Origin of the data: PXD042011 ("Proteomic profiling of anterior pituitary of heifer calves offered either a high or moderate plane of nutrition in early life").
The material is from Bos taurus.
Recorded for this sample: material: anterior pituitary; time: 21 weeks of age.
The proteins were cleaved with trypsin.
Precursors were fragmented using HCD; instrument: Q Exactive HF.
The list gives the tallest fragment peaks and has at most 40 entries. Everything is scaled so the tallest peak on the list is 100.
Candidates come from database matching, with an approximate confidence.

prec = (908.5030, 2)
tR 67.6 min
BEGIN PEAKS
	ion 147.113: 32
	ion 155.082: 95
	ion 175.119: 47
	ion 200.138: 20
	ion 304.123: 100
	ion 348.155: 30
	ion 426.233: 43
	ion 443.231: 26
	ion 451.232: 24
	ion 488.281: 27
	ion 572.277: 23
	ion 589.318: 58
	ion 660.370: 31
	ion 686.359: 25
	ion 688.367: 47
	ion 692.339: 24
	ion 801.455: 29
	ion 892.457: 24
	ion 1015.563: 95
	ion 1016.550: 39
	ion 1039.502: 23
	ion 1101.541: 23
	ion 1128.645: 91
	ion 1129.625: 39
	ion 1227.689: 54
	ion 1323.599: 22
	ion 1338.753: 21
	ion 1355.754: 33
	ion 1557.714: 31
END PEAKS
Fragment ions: 147.113: y1, 200.138: y2-H2O, 348.155: b3, 426.233: int. PSIQ, 443.231: b4-H2O, 488.281: y5, 572.277: b5-NH3, 660.370: a6, 688.367: b6, 801.455: b7, 1015.563: y11, 1128.645: y12, 1227.689: b12, 1338.753: y14-NH3, 1355.754: y14
Putative peptide: YPSIQVIGGNVVTAAQAK
Probability: 90%
Mods: none | Molecular formula: C81H134N22O25 | Intensity explained: 51% | Bonds covered: 7 of 17 | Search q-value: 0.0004 | Source protein: Inosine-5'-monophosphate dehydrogenase 2 (IMPDH2, Q3SWY3) | Residues: 294-311 | Protein's organism: Bos taurus | Neutral mass: 1814.991 Da